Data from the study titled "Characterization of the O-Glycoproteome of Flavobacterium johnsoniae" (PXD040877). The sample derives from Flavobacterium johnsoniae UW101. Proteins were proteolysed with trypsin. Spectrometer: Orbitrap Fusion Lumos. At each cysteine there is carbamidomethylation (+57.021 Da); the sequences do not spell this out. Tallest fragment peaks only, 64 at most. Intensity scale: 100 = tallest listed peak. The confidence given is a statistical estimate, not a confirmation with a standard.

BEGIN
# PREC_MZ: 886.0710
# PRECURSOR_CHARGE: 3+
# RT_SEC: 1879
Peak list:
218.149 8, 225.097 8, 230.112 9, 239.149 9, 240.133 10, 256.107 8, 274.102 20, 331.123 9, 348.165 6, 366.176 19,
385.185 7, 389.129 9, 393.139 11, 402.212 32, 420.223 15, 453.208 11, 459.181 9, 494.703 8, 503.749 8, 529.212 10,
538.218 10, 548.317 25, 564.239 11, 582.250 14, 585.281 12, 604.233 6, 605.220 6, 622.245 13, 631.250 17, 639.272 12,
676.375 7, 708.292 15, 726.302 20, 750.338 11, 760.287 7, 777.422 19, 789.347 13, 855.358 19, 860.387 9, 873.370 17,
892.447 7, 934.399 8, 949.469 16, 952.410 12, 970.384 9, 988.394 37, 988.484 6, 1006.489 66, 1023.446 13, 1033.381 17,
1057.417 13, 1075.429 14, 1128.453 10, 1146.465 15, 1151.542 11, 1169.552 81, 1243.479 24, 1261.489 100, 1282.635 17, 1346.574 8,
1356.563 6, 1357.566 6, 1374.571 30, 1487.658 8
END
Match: unidentified